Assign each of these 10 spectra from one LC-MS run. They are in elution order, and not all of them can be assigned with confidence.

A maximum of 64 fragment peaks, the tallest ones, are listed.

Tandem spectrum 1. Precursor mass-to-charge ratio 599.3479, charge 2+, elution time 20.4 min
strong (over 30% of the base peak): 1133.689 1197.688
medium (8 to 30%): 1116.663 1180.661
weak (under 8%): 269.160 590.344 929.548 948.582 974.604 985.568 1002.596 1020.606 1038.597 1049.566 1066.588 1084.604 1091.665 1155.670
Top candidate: RVREKLM(ox)HL
Reliability: 90%
Calculated mass: 1196.6812 Da; Protein match: Gem-associated protein 6 (GEMIN6, Q8WXD5)
Identified fragments: 1197.69: p+, 1002.60: b8-CH4SO+, 1066.59: b8+, 1038.60: a8+, 1049.57: b8-NH3+, 590.34: p-H2O++, 269.16: y2+, 929.55: b7+

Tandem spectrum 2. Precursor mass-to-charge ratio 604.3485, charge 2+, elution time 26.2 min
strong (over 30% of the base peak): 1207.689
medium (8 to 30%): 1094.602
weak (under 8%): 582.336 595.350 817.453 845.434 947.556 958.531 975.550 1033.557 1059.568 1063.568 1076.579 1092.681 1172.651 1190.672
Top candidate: LPRRDSHLTL
Reliability: 90%
Calculated mass: 1206.6833 Da; Protein match: Large ribosomal subunit protein bL17m (MRPL17, Q9NRX2)
Identified fragments: 1207.69: p+, 1094.60: y9+, 845.43: b7-NH3+, 595.35: p-H2O++, 1076.58: b9+, 958.53: b8-NH3+, 1059.57: b9-NH3+, 975.55: b8+, 947.56: a8+

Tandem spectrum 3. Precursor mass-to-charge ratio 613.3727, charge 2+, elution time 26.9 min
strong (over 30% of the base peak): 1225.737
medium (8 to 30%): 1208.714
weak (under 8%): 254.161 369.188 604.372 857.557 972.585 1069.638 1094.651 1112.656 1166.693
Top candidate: RPDLKRQSLL
Reliability: 90%
Calculated mass: 1224.7303 Da; Protein match: Zinc finger and BTB domain-containing protein 6 (ZBTB6, Q15916)
Identified fragments: 1225.74: p+, 857.56: y7+, 1069.64: y9+, 369.19: b3+, 604.37: p-H2O++, 972.59: y8+, 1094.65: b9+, 254.16: b2+

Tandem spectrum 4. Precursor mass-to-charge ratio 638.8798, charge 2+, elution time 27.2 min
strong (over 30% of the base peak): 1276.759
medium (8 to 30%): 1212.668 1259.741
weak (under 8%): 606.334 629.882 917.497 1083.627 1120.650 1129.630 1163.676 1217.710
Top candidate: RPYYPRKALL
Reliability: 60%
Alternatives: something unlisted, probability 40%
Identified fragments: 1276.76: p+, 1120.65: y9+, 629.88: p-H2O++

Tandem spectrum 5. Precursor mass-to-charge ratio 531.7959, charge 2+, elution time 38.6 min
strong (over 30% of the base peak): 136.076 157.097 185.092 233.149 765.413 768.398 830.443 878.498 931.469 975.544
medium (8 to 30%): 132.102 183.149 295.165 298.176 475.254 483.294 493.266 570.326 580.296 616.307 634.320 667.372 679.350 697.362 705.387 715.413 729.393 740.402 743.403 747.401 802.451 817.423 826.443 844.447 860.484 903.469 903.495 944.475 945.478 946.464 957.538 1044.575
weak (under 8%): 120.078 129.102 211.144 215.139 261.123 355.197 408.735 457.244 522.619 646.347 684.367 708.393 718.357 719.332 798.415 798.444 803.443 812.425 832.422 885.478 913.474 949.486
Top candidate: SPIGKSPYTL
Reliability: 99%
Calculated mass: 1061.5757 Da; Protein match: Ribosomal biogenesis protein LAS1L (LAS1L, Q9Y4W2)
Identified fragments: 765.41: y7+, 878.50: y8+, 830.44: b8+, 136.08: immonium Y, 157.10: a2+, 975.54: y9+, 185.09: b2+, 233.15: y2+, 747.40: y7-H2O+, 132.10: y1+, 493.27: y4+, 580.30: y5+, 667.37: b7+, 183.15: int(PI-CO), 570.33: b6+, 475.25: y4-H2O+, 483.29: b5+, 957.54: y9-H2O+, 298.18: b3+, 860.48: y8-H2O+, 457.24: b9-H2O++, 708.39: y6+, 913.47: b9-H2O+, 261.12: int(PY), 211.14: int(PI), 215.14: y2-H2O+, 355.20: b4+, 812.43: b8-H2O+

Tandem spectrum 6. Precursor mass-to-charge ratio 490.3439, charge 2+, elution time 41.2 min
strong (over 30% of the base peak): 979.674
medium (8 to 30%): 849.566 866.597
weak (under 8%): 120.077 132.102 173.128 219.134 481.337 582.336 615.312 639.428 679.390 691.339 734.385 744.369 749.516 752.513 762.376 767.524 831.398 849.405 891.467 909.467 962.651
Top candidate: LPLLRRVL
Reliability: 90%
Calculated mass: 978.6702 Da; Protein match: CKLF-like MARVEL transmembrane domain-containing protein 6 (CMTM6, Q9NX76)
Identified fragments: 979.67: p+, 866.60: y7+, 849.57: y7-NH3+, 132.10: y1+, 752.51: y6-NH3+, 749.52: b6+, 639.43: y5-NH3+, 481.34: p-H2O++

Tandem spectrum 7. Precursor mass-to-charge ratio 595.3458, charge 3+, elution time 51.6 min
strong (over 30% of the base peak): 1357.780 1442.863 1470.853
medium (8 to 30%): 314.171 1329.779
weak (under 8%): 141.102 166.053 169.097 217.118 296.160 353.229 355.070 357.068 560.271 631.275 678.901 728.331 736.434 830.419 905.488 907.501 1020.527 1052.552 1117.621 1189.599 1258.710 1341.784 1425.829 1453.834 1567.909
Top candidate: VPRPYIAARFSVLPPT
Reliability: 90%
Calculated mass: 1783.0145 Da; Protein match: Receptor-type tyrosine-protein phosphatase S (PTPRS, Q13332)
Identified fragments: 1470.85: b13+, 1442.86: a13+, 1357.78: b12+, 314.17: y3+, 1329.78: a12+, 217.12: y2+, 1258.71: b11+, 296.16: y3-H2O+, 1567.91: b14+, 1453.83: b13-NH3+, 353.23: b3+

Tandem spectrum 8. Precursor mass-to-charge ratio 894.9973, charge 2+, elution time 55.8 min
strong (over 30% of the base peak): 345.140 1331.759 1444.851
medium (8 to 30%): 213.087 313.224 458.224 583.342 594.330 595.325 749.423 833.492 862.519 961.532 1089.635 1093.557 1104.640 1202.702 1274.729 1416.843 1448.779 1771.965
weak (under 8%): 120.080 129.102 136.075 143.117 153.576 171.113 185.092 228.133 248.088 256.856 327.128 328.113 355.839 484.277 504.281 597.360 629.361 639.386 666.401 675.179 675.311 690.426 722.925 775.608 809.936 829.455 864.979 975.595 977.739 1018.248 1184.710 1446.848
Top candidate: VAGIELLHQKLELPDN
Reliability: 99%
Calculated mass: 1787.9781 Da; Protein match: Claudin domain-containing protein 1 (CLDND1, Q9NY35)
Identified fragments: 345.14: y3+, 1444.85: b13+, 1331.76: b12+, 213.09: int(PD), 961.53: b9+, 1416.84: a13+, 1093.56: y9+, 458.22: y4+, 1202.70: b11+, 1089.64: b10+, 833.49: b8+, 583.34: b6+, 1448.78: y12+, 228.13: b3+, 1184.71: b11-H2O+, 328.11: y3-NH3+, 722.93: b13++, 248.09: y2+, 327.13: y3-H2O+, 185.09: int(PD-CO), 809.94: y14++, 143.12: a2+, 171.11: b2+

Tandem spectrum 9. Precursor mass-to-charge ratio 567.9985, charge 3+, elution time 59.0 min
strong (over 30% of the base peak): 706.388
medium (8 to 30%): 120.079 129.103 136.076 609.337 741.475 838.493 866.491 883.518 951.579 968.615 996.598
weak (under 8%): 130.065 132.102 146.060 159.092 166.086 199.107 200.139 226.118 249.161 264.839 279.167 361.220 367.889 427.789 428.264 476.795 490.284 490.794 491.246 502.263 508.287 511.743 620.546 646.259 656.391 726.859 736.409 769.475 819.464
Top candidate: (pyro)-QKRFILNLPTFSVR
Reliability: 99%
Calculated mass: 1700.9726 Da; Protein match: Proteasome subunit beta type-2 (PSMB2, P49721)
Identified fragments: 706.39: y6+, 866.49: b7-NH3+, 741.48: a6+, 996.60: b8+, 609.34: y5+, 883.52: b7+, 120.08: immonium F, 508.29: y4+, 769.48: b6+, 361.22: y3+, 819.46: y7+, 656.39: b5+, 490.28: y4-H2O+, 199.11: int(PT)

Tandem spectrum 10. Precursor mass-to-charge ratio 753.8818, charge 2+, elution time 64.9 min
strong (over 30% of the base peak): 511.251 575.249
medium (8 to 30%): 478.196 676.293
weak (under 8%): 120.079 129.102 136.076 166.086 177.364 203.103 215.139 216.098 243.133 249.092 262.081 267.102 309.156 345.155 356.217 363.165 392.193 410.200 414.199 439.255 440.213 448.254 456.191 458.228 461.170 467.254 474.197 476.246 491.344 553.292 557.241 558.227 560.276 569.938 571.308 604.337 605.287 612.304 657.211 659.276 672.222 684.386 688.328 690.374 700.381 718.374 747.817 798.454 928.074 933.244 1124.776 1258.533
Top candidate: FSQIEILTPPNM(ox)T
Reliability: 99%
Calculated mass: 1505.7436 Da; Protein match: Interleukin-3 receptor subunit alpha (IL3RA, P26951)
Identified fragments: 575.25: y5+, 511.25: y5-CH4SO+, 676.29: y6+, 478.20: y4+, 363.17: b3+, 605.29: b5+, 558.23: y5-NH3+, 557.24: y5-H2O+, 120.08: immonium F, 456.19: int(PPNM(ox)), 345.16: b3-H2O+, 476.25: b4+, 216.10: int(SQ), 718.37: b6+, 309.16: int(PPN), 243.13: int(IE), 448.25: a4+, 659.28: y6-NH3+, 356.22: int(IEI), 215.14: int(LT), 414.20: y4-CH4SO+, 461.17: y4-NH3+, 267.10: y2+, 410.20: int(TPPN), 203.10: y2-CH4SO+, 249.09: y2-H2O+

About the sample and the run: Species of origin: Homo sapiens. The study identifies influenza B virus peptides presented by HLA-B*07:02, -B*08:01 and -B*35:01, using C1R B-lymphoblastoid cells transfected with each allele, infected with influenza B or left uninfected, and profiling HLA class I immunopeptidomes. This deposit holds the uninfected C1R.B*07:02 and C1R.B*35:01 samples, each split into 9 peptide fraction pools. Experimental condition: strain: C1R.B*07:02; material: B-lymphoblastoid cells; genotype: transfected with HLA-B*07:02; treatment: uninfected; extract: HLA class I peptides immunopurified with W6/32 antibody; fraction: pool 6. Peptides analyzed as is, no protease digest. Spectrometer: Q Exactive.